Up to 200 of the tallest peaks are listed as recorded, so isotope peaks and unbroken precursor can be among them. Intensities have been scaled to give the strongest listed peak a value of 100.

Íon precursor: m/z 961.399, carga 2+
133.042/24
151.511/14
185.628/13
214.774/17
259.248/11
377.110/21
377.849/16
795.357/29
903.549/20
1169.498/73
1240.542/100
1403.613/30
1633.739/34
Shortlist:
1. AAC(+57.02)TDYADSTAC(+57.02)GTSTAAK (confidence 60%)
Precursor neutral mass: 1920.783 Da
Ions assigned:
795.357  y8
1169.498  y12
1240.542  y13
1403.613  y14
377.110  internal C(+57.02)TD
133.042  C(cam) immonium

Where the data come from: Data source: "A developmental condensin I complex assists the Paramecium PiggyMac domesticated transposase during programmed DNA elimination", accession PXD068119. The sample was taken from Paramecium tetraurelia. The digesting enzyme was trypsin. MS instrument: timsTOF Pro 2.